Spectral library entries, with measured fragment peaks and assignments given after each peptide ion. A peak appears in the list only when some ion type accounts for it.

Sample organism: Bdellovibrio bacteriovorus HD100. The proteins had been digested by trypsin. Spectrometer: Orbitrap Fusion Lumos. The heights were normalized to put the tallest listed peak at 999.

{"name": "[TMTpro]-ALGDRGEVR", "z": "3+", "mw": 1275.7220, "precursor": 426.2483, "mass_to_charge": [257.161, 274.187, 300.167, 305.215, 308.680, 343.173, 348.257, 376.252, 460.252, 489.336, 502.278, 616.352, 661.384, 714.352, 771.373, 884.456], "h": [72, 999, 107, 128, 604, 90, 67, 611, 340, 143, 773, 107, 177, 122, 625, 418], "assignment": ["y2-NH3", "y2", "y5-NH3(2+)", "whole tag", "y5(2+)", "internal RGE", "a1", "b1", "y4", "b2", "b7(2+)", "y5", "b4", "y6-NH3", "y7-NH3", "y8-NH3"]}
Confidence: 95%

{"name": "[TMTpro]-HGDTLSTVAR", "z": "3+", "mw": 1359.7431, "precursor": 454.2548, "mass_to_charge": [221.640, 229.129, 246.156, 250.151, 305.214, 307.665, 349.183, 358.188, 414.280, 442.275, 446.272, 515.296, 533.304, 614.319, 646.388, 697.358, 715.370, 747.435, 862.457, 919.486], "h": [391, 84, 80, 129, 257, 801, 439, 275, 74, 270, 219, 47, 999, 181, 297, 79, 74, 187, 67, 143], "assignment": ["b1(2+)", "y2-NH3", "y2", "b2(2+)", "whole tag", "b3(2+)", "b4-H2O(2+)", "b4(2+)", "a1", "b1", "y4", "y5-H2O", "y5", "b3", "y6", "b4-H2O", "b4", "y7", "y8", "y9"]}
Confidence: 99%

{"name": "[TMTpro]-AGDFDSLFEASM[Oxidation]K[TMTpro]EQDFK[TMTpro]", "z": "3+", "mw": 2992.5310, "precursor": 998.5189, "mass_to_charge": [305.215, 376.251, 451.320, 548.302, 598.390, 713.409, 775.426, 810.393, 841.470, 897.425, 977.184, 977.518, 992.849, 1010.514, 1012.517, 1157.584, 1286.615], "h": [91, 202, 343, 266, 299, 90, 92, 239, 87, 120, 307, 999, 83, 71, 96, 69, 90], "assignment": ["whole tag", "b1", "y1", "b3", "y2", "y3", "y7(2+)", "b5", "y4", "b6", "prec-CH4SO(3+)", "prec-CH4SO(3+) isotope", "prec-NH3(3+)", "b7", "b13(2+)", "b8", "b9"]}
Confidence: 99%

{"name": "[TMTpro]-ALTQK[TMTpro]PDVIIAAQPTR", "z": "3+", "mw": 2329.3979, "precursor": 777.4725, "mass_to_charge": [305.215, 348.258, 356.192, 373.218, 376.251, 484.251, 489.335, 501.277, 572.315, 575.875, 590.382, 643.351, 681.915, 690.442, 718.441, 731.446, 756.432, 787.991, 806.990, 844.535, 862.502, 869.516, 880.049, 880.550, 921.540, 922.042, 968.586, 978.082, 978.582, 1180.665, 1612.969], "h": [198, 81, 228, 194, 353, 41, 220, 102, 110, 600, 130, 275, 402, 40, 174, 274, 253, 292, 171, 64, 70, 164, 66, 85, 107, 195, 532, 128, 234, 999, 60], "assignment": ["whole tag", "a1", "y3-NH3", "y3", "b1", "y4-NH3", "b2", "y4", "y5", "b5(2+)", "b3", "y6", "b7(2+)", "a4", "b4", "b8(2+)", "y7", "b9(2+)", "y12(2+)", "b10(2+)", "y13-NH3(2+)", "y8", "b11(2+)", "b11(2+) isotope", "y14(2+)", "y14(2+) isotope", "y9", "y15(2+)", "y15(2+) isotope", "y11", "y12"]}
Confidence: 99%

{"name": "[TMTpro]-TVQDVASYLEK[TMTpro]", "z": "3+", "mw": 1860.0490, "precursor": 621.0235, "mass_to_charge": [136.075, 223.107, 243.134, 244.092, 249.159, 251.102, 277.155, 305.214, 343.159, 406.262, 451.319, 487.319, 505.330, 562.352, 580.362, 633.390, 693.445, 731.391, 748.415, 819.488, 847.485, 856.508, 918.521, 943.535, 987.541, 1005.558, 1014.577, 1015.579, 1150.603], "h": [334, 72, 31, 89, 49, 41, 20, 77, 33, 188, 559, 24, 305, 103, 540, 132, 282, 16, 999, 26, 135, 53, 97, 58, 289, 72, 24, 26, 17], "assignment": ["imm Y", "internal SY-CO", "internal LE", "internal QD", "internal YL-CO", "internal SY", "internal YL", "whole tag", "internal VQD", "b1", "y1", "b2-H2O", "b2", "y2-H2O", "y2", "b3", "y3", "b4-NH3", "b4", "a5", "b5", "y4", "b6", "y5", "b7-H2O", "b7", "y6", "y6 isotope", "b8-H2O"]}
Confidence: 99%